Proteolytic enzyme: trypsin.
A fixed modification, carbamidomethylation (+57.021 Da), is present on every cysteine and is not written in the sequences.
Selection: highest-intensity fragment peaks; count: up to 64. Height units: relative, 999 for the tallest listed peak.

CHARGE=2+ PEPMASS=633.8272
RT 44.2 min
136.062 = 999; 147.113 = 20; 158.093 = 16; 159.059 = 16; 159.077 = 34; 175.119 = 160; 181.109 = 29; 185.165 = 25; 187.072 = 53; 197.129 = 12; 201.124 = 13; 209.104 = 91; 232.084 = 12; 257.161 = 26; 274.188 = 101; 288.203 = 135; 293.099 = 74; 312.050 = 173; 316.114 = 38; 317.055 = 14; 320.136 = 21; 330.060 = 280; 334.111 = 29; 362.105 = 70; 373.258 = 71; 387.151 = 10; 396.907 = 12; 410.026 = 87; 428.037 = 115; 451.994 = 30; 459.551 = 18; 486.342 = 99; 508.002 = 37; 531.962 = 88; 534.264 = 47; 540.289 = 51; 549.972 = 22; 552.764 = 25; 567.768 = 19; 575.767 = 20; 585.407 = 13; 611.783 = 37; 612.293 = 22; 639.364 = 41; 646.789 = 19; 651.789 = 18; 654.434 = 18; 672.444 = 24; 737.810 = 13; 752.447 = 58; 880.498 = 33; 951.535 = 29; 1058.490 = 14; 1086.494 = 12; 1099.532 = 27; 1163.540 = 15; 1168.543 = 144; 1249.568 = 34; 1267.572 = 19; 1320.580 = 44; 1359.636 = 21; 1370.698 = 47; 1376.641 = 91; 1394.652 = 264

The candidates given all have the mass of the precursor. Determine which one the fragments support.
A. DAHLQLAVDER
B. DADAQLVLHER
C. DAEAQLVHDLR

C, that is, DAEAQLVHDLR. Totals of matched b and y ions: 2 for A, 2 for B and 10 for C.

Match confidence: 0.99
Fragment ions: y1-NH3+ = 158.093, a2+ = 159.077, y1+ = 175.119, b2+ = 187.072, y2+ = 288.203, b3+ = 316.114, b4+ = 387.151, y4+ = 540.289, y5+ = 639.364, y6+ = 752.447, y7+ = 880.498, y8+ = 951.535